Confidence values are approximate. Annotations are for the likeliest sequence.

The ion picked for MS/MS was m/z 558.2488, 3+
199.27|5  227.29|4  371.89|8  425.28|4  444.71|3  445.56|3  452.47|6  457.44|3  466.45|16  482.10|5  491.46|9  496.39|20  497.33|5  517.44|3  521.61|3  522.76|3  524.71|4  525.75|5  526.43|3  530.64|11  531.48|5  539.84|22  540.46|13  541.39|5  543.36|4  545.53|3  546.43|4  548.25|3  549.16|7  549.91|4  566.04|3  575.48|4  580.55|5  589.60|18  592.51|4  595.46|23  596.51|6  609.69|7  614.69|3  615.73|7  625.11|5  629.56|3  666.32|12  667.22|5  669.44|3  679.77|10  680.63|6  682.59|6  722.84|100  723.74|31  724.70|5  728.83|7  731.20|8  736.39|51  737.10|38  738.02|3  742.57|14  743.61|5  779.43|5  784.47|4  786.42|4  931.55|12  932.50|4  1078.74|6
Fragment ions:
| m/z | ion |
|---|---|
| 595.46 | y(5)+ |
| 539.84 | b(9)++ |
| 496.39 | y(4)+ |
| 589.60 | b(10)++ |
| 466.45 | b(8)++ |
| 742.57 | y(6)+ |
| 540.46 | b(5)+ |
| 931.55 | b(8)+ |
| 596.51 | y(5)+ isotope |
| 682.59 | b(12)++ |
| 743.61 | y(6)+ isotope |
| 497.33 | y(4)+ isotope |
| 541.39 | b(5)+ isotope |
| 932.50 | b(8)+ isotope |
| 784.47 | b(7)+ |
| 425.28 | y(3)+ |
| 445.56 | y(7)++ |
| 669.44 | b(6)+ |
Top candidate: SSHPMEDFFVADYK (confident, 99%)
PTMs: none | Chemical formula: C76H105N17O24S | Mass error: +0.4 ppm | Bond coverage: 8 of 13 | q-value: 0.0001 | Precursor neutral mass: 1671.725 Da | Stretches of unproven order: S1-M5, Y13-K14

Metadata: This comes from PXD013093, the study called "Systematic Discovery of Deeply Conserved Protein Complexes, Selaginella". Biological source: Selaginella moellendorffii. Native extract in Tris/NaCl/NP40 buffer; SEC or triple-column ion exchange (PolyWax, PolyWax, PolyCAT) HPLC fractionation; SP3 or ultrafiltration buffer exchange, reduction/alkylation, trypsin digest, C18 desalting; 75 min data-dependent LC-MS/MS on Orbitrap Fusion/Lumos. Sample details: run type: fraction series; material: green tissue; extract: native protein extract, size exclusion chromatography; fraction: SEC fraction 26. Protein digestion was performed with trypsin. Acquisition instrument: Orbitrap Fusion Lumos. Expect fragment mass errors of up to 0.5 m/z.